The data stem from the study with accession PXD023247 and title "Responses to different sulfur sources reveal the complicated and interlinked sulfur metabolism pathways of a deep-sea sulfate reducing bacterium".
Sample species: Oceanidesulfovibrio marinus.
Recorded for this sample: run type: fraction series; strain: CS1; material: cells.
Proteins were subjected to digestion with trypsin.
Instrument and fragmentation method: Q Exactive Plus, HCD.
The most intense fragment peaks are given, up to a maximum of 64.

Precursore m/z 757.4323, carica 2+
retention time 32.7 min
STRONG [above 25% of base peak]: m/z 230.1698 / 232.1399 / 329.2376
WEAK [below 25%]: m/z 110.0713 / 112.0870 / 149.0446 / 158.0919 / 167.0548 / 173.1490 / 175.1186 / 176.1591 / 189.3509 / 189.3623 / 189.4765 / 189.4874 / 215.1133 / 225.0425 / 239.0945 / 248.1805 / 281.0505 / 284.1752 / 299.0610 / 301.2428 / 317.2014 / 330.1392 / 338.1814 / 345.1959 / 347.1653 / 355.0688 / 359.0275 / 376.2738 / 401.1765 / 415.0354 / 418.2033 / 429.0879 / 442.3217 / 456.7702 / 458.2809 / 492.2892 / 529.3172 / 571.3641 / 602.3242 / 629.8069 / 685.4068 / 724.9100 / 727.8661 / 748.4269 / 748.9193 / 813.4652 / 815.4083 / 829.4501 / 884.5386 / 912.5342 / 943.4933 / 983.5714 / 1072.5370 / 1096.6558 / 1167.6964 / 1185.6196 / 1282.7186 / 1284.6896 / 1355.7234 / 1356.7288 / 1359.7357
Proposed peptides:
* [TMT6plex]-VIENAGVAIADGR - 0.99
Mods: a TMT 6/10/11-plex tag on the N-terminus; Chemical formula: C62[13C]4H113N18[15N]O21; Precursor error: +2.5 ppm; Share of listed intensity explained: 68%; Bonds covered: 11 of 12; Precursor neutral mass: 1512.850 Da
Interpreted peaks: 232.14 [y2], 329.24 [b1], 230.17 [tag ion], 1282.72 [b11], 1185.62 [y12], 301.24 [a1], 442.32 [b2], 983.57 [b8], 175.12 [y1], 748.92 [parent-NH3²⁺], 571.36 [b3], 912.53 [b7], 1072.54 [y11], 813.47 [b6], 943.49 [y10], 685.41 [b4], 748.43 [parent-H2O²⁺], 1096.66 [b9], 215.11 [y2-NH3], 158.09 [y1-NH3], 829.45 [y9], 602.32 [y6], 418.20 [y4], 401.18 [y4-NH3], 330.14 [y3-NH3], 347.17 [y3], 112.09 [imm R-NH3], 1167.70 [b10], 884.54 [a7]